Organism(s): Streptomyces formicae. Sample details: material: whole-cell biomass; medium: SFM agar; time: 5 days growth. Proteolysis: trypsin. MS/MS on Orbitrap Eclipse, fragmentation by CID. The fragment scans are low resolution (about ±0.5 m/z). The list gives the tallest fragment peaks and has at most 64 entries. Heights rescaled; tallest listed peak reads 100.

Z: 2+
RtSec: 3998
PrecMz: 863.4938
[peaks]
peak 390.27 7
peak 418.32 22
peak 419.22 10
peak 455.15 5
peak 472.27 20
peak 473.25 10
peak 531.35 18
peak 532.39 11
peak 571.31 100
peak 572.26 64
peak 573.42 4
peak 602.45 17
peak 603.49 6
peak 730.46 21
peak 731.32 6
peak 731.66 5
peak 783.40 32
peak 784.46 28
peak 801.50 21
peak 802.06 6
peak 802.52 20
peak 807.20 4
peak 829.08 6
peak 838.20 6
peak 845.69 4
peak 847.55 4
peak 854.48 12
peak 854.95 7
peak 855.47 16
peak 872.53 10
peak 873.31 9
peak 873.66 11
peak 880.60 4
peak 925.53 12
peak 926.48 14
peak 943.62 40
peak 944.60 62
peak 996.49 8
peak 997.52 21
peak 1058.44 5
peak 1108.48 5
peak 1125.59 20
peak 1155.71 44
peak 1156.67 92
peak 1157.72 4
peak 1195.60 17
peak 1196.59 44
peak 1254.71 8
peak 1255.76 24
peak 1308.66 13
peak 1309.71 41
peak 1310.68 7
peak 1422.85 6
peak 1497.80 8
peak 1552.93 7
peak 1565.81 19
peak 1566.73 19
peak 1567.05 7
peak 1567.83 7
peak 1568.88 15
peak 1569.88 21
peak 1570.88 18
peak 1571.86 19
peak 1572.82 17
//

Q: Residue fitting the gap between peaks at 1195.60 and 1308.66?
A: The two peaks differ by 113.06; this matches leucine or isoleucine (L/I), residue mass 113.08.

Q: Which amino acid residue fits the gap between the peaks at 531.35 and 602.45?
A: Difference 71.10, in line with alanine (A) (residue mass 71.04).

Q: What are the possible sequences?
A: [TMTpro]-LIAQAAAPDVPAER
Confidence: 99%
Lower-ranked matches: none

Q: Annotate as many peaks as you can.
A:
ion	m/z
y(4)	472.27
y(5)	571.31
y(7)	783.40
y(9)	925.53
y(10)	996.49
y(12)	1195.60
y(13)	1308.66
b(1)	418.32
b(2)	531.35
b(3)	602.45
b(4)	730.46
b(5)	801.50
b(6)	872.53
b(7)	943.62
b(9)	1155.71
b(10)	1254.71
b(12)	1422.85
y(4)-17	455.15
b(7)-17	926.48
a(1)	390.27
b(3)+i	603.49
b(4)+i	731.32

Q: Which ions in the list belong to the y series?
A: y4, y5, y7, y9, y10, y12 and y13.